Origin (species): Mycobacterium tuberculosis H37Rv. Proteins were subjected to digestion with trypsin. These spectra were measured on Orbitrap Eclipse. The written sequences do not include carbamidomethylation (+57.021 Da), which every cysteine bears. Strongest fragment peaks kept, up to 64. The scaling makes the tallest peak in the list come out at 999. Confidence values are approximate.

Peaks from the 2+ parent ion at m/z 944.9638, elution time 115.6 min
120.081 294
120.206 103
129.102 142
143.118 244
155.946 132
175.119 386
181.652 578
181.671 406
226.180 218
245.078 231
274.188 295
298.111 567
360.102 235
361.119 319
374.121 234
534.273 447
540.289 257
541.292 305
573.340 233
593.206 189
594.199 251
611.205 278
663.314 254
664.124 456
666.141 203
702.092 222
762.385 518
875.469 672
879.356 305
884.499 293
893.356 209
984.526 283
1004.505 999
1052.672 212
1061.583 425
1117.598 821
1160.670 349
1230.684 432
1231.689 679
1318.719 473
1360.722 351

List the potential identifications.
AVDDEELLELVEMEVR
Confidence: high
Lower-ranked matches: nothing close

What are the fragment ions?
143.118	a2+
175.119	y1+
274.188	y2+
360.102	internal DDE
374.121	internal DEE
534.273	y4+
663.314	y5+
762.385	y6+
875.469	y7+
1004.505	y8+
1117.598	y9+
1230.684	y10+